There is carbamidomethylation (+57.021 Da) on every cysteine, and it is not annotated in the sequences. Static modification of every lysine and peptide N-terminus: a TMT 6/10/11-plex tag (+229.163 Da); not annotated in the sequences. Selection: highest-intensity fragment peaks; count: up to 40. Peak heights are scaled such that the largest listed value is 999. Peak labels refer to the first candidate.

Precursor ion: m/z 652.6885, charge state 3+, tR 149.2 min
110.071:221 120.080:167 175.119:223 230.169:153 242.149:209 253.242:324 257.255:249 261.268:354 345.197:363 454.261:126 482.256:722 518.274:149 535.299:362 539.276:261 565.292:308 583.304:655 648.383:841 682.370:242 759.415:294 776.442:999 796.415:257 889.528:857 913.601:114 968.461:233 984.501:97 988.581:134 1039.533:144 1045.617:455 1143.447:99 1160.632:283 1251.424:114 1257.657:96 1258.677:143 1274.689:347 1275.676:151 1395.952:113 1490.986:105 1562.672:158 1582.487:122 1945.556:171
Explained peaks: 175.12 is y1 +R; 535.30 is y4 +FNV; 648.38 is y5 +I; 776.44 is y6 +Q; 889.53 is y7 +L; 1045.62 is y9 +GV; 1160.63 is y10 +N[Deamidated]; 1274.69 is y11 +N; 345.20 is b1 +D; 482.26 is b2 +H; 583.30 is b3 +T; 682.37 is b4 +V; 796.42 is b5 +N; 968.46 is b7 +N[Deamidated]G; 518.27 is y4-NH3; 759.42 is y6-NH3; 1257.66 is y11-NH3; 565.29 is b3-H2O; 454.26 is a2; 242.15 is internal LQ; 110.07 is imm(H); 120.08 is imm(F); 230.17 is cleaved tag
Top hit: DHTVNN[Deamidated]GVLQIFNVR (99%)
Share of listed intensity explained: 75%
Backbone bonds with an ion: 12 of 14
Precursor neutral mass: 1955.044 Da

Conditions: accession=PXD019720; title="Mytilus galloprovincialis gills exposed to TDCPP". The sample analysed here came from Mytilus galloprovincialis. Sample conditions: run type: fraction series; material: gills; mixed conditions: control, solvent control (acetone) and TDCPP 10 µg/L at 7 and 28 days; extract: high pH reversed-phase peptide fraction; fraction: fraction 5. The proteins had been digested by trypsin. These spectra were measured on LTQ Orbitrap Elite.